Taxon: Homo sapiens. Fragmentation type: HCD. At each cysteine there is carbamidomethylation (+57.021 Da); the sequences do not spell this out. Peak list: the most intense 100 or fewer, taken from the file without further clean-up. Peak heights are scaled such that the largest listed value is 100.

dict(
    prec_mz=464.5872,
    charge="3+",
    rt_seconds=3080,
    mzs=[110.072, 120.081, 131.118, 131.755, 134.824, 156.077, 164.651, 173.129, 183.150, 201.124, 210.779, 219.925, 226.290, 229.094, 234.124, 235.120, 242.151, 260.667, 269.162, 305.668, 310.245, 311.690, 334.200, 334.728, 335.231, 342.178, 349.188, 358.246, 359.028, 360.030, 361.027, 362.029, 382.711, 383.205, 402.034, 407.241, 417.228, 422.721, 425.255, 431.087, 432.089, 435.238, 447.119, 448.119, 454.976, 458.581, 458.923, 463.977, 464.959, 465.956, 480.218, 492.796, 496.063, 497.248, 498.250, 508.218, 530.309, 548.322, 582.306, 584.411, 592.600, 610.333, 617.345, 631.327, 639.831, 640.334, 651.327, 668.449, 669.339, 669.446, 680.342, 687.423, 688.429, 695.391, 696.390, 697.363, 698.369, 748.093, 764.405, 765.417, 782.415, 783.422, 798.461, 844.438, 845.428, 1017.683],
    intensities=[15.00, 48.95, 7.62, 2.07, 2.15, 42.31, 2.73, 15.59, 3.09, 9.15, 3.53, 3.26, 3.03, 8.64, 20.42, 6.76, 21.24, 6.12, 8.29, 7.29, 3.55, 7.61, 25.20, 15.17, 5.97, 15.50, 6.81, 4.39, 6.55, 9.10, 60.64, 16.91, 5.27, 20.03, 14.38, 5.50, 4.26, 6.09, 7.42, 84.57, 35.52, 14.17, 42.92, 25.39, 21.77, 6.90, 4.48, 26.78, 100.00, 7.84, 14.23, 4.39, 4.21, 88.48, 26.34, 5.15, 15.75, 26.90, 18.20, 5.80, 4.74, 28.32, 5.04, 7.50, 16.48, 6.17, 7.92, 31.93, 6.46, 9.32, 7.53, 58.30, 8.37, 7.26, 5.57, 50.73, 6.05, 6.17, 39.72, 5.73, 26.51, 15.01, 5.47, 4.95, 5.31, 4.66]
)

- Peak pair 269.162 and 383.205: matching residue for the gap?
  The gap is 114.043, which matches asparagine (N), residue mass 114.043.

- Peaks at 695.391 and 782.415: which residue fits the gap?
  A difference of 87.024 is observed; it matches serine (S), residue mass 87.032.

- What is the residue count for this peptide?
  It has 12 residues.

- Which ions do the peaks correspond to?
  156.077 → y1+ +H
269.162 → y2+ +L
383.205 → y3+ +N
497.248 → y4+ +N
610.333 → y5+ +L
305.668 → y5++
697.363 → y6+ +S
349.188 → y6++
844.438 → y7+ +F
422.721 → y7++
639.831 → y11++
435.238 → b4+
548.322 → b5+ +I
695.391 → b6+ +F
782.415 → b7+ +S
480.218 → y4-NH3+
680.342 → y6-NH3+
582.306 → y10-H2O++
631.327 → y11-NH3++
417.228 → b4-H2O+
530.309 → b5-H2O+
764.405 → b7-H2O+
382.711 → b7-H2O++
183.150 → a2+
407.241 → a4+
458.581 → prec-H2O+++
173.129 → internal-SI-CO
201.124 → internal-SI
229.094 → internal-NN
235.120 → internal-PH
342.178 → internal-LNN
669.339 → internal-PHSIFS
110.072 → imm(H)
120.081 → imm(F)
498.250 → y4+ isotope
640.334 → y11++ isotope
696.390 → b6+ isotope
698.369 → y6+ isotope
783.422 → b7+ isotope

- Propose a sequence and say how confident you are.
  IPHSIFSLNNLH, near certain, 99%

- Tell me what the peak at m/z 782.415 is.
  m/z 782.415 is b7+: the first 7 residues (IPHSIFS), charge 1+.